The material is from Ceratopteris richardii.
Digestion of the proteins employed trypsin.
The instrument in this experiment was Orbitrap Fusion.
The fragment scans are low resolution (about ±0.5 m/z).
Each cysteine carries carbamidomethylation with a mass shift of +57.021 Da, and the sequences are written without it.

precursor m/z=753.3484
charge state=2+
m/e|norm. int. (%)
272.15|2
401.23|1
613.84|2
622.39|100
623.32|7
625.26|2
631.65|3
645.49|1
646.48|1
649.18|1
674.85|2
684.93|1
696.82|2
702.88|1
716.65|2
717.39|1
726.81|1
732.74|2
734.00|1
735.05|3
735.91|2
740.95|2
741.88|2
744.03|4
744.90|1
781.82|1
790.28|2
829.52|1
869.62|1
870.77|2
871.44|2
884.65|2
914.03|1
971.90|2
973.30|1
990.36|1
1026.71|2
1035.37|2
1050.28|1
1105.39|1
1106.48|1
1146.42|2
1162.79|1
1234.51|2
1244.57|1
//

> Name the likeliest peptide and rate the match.
1) FDPPEGFSIDEPR (0.99)

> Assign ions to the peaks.
622.39  y11^2+
790.28  b7
1234.51  b11

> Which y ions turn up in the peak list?
y11.

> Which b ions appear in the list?
b7 and b11.

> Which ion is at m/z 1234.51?
m/z 1234.51 represents b11, namely the first 11 residues (FDPPEGFSIDE), charge 1+.